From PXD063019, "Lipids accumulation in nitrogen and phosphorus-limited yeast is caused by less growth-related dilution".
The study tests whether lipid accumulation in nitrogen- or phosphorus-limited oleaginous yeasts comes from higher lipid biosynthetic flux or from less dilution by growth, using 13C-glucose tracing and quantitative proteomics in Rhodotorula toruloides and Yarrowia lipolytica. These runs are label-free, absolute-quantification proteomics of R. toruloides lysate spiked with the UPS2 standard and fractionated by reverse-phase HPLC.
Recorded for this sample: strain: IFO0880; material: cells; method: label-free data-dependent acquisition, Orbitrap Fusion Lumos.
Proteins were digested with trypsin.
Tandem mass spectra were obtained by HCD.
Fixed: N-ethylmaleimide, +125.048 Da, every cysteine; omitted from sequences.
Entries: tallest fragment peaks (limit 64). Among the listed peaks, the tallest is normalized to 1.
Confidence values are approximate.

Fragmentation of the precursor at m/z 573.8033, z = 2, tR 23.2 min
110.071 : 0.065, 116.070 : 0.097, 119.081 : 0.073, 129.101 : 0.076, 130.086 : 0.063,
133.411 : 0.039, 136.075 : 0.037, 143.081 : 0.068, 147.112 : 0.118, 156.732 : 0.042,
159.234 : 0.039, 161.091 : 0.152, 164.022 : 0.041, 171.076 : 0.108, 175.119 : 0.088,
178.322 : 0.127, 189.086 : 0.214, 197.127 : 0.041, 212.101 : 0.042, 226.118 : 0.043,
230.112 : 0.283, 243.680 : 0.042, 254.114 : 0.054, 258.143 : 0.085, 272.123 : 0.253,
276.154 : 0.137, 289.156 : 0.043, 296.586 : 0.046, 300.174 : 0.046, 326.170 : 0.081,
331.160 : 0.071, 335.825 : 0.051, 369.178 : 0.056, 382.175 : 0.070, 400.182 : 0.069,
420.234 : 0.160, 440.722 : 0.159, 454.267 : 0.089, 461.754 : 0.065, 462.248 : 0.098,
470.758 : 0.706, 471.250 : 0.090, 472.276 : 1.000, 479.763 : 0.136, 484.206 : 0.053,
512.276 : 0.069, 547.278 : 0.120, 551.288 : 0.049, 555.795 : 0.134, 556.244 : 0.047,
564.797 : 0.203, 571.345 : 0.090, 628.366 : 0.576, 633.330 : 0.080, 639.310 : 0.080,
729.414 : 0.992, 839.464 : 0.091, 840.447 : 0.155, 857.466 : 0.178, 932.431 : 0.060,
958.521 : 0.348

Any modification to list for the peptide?
No.

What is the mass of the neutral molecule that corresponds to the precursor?
1145.592 Da [(m/z − 1.00728) × 2].

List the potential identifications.
STTQTGVPVEK, very high

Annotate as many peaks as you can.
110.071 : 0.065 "?", 116.070 : 0.097 "?", 119.081 : 0.073 "?", 129.101 : 0.076 "y1-H2O", 130.086 : 0.063 "y1-NH3",
133.411 : 0.039 "?", 136.075 : 0.037 "?", 143.081 : 0.068 "?", 147.112 : 0.118 "y1", 156.732 : 0.042 "?",
159.234 : 0.039 "?", 161.091 : 0.152 "a2", 164.022 : 0.041 "?", 171.076 : 0.108 "b2-H2O", 175.119 : 0.088 "?",
178.322 : 0.127 "?", 189.086 : 0.214 "b2", 197.127 : 0.041 "int VP", 212.101 : 0.042 "int TQ-H2O", 226.118 : 0.043 "?",
230.112 : 0.283 "int TQ", 243.680 : 0.042 "?", 254.114 : 0.054 "?", 258.143 : 0.085 "y2-H2O", 272.123 : 0.253 "b3-H2O",
276.154 : 0.137 "y2", 289.156 : 0.043 "?", 296.586 : 0.046 "?", 300.174 : 0.046 "?", 326.170 : 0.081 "int PVE",
331.160 : 0.071 "int TTQ", 335.825 : 0.051 "?", 369.178 : 0.056 "?", 382.175 : 0.070 "?", 400.182 : 0.069 "b4-H2O",
420.234 : 0.160 "y8-H2O²⁺", 440.722 : 0.159 "?", 454.267 : 0.089 "y4-H2O", 461.754 : 0.065 "?", 462.248 : 0.098 "?",
470.758 : 0.706 "y9-H2O²⁺", 471.250 : 0.090 "y9-NH3²⁺", 472.276 : 1.000 "y4", 479.763 : 0.136 "y9²⁺", 484.206 : 0.053 "?",
512.276 : 0.069 "?", 547.278 : 0.120 "?", 551.288 : 0.049 "?", 555.795 : 0.134 "?", 556.244 : 0.047 "?",
564.797 : 0.203 "precursor-H2O²⁺", 571.345 : 0.090 "y5", 628.366 : 0.576 "y6", 633.330 : 0.080 "?", 639.310 : 0.080 "?",
729.414 : 0.992 "y7", 839.464 : 0.091 "y8-H2O", 840.447 : 0.155 "y8-NH3", 857.466 : 0.178 "y8", 932.431 : 0.060 "?",
958.521 : 0.348 "y9"

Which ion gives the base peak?
Identity of m/z 472.276: y4 - the last 4 residues (PVEK), charge 1+.